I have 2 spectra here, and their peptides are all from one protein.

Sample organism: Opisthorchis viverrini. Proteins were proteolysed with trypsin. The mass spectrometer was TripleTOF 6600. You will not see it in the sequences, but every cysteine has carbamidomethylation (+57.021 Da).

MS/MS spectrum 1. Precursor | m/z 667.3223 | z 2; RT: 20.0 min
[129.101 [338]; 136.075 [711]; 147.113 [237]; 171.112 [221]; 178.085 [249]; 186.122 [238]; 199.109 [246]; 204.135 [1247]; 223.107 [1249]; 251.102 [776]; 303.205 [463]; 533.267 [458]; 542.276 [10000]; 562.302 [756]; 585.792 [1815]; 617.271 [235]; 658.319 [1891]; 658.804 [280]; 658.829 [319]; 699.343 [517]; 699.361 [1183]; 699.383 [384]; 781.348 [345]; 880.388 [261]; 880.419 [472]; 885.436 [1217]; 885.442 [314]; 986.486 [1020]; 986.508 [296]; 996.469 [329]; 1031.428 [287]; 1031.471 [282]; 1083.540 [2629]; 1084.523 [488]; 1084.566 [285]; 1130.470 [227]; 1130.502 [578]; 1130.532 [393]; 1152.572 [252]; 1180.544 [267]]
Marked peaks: 147.113 -> y1 +K; 204.135 -> y2 +G; 303.205 -> y3 +V; 562.302 -> y5 +CV; 699.361 -> y6 +H; 885.442 -> y7 +W; 986.486 -> y8 +T; 1083.540 -> y9 +P; 542.276 -> y9 2+; 585.792 -> y10 2+ +S; 251.102 -> b2 +YS; 1031.428 -> b8; 1130.502 -> b9 +V; 129.101 -> y1-H2O; 186.122 -> y2-H2O; 533.267 -> y9-H2O 2+; 1152.572 -> y10-H2O; 617.271 -> b5-H2O; 223.107 -> a2; 658.319 -> parent-H2O 2+; 658.804 -> parent-NH3 2+; 171.112 -> int. PT-CO; 199.109 -> int. PT; 781.348 -> int. PTWHCV; 136.075 -> immonium Y
Best candidate: YSPTWHCVVGK
Certainty: very high

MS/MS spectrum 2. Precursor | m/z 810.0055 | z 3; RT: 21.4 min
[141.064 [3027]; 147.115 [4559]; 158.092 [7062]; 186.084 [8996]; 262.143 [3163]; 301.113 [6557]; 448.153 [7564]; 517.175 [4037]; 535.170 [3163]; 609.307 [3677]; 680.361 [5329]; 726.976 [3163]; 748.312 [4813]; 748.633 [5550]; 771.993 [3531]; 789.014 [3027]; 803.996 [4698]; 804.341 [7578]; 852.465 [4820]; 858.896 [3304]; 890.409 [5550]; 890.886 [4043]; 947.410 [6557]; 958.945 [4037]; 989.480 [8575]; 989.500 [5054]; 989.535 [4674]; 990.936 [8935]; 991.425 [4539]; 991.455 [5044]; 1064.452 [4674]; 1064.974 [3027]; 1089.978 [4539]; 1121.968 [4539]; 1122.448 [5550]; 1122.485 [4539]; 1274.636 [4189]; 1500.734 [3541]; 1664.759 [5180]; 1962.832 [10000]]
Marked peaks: 147.115 -> y1 +K; 262.143 -> y2 +D; 680.361 -> y6; 989.500 -> y9 +HTA; 1274.636 -> y12 +DAV; 1664.759 -> y15 +M(+15.99)QD; 890.409 -> y16 2+ +D; 947.410 -> y17 2+ +N; 990.936 -> y18 2+ +S; 1064.452 -> y19 2+ +M(+15.99); 1121.968 -> y20 2+ +D; 748.312 -> y20 3+; 771.993 -> y21 3+ +A; 186.084 -> b2 +NA; 301.113 -> b3 +D; 448.153 -> b4 +M(+15.99); 1962.832 -> y18-H2O; 517.175 -> b5-H2O; 158.092 -> a2; 803.996 -> parent-H2O 3+; 804.341 -> parent-NH3 3+
Best candidate: NADM(+15.99)SNDM(+15.99)QDDAVHTAAYALDK
Certainty: very high

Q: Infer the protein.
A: Dynein light chain type 1 (X801_00839, A0A1S8X928).

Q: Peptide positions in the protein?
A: NADMSNDMQDDAVHTAAYALDK (10-31), YSPTWHCVVGK (50-60).

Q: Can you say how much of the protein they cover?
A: 33 of the 89 residues, or 37%.